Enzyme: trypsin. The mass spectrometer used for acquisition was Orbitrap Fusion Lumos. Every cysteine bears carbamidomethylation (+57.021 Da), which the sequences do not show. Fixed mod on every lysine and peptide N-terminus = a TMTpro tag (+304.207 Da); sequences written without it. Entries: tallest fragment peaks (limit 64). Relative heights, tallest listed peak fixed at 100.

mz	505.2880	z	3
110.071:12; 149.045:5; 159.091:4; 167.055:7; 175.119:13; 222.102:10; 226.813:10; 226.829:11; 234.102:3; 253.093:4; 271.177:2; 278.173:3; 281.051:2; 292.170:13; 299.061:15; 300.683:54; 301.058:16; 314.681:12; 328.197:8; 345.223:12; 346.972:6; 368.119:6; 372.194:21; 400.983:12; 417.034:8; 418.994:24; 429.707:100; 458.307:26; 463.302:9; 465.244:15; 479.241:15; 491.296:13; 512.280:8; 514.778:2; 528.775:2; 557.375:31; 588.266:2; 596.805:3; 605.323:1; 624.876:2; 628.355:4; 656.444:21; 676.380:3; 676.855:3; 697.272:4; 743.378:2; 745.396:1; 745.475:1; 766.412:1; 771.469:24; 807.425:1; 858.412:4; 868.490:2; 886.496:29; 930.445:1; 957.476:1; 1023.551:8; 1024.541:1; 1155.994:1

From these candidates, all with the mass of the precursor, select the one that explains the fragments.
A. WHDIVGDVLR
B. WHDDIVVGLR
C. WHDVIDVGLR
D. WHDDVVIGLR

Answer: D
Matches (b and y ions) = 10 for A, 14 for B, 11 for C and 19 for D.

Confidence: confident
Annotated peaks: Imm-H 110.07 | Imm-W 159.09 | y1 175.12 | int(HD) 253.09 | y2-NH3 271.18 | b2++ 314.68 | y3-NH3 328.20 | y3 345.22 | int(HDD) 368.12 | b3++ 372.19 | b4++ 429.71 | y4 458.31 | a1 463.30 | b5++ 479.24 | b1 491.30 | y9++ 512.28 | b6++ 528.78 | y5 557.38 | b2 628.36 | y6 656.44 | b3 743.38 | y7 771.47 | b4 858.41 | y8-H2O 868.49 | y8 886.50 | b5 957.48 | y9 1023.55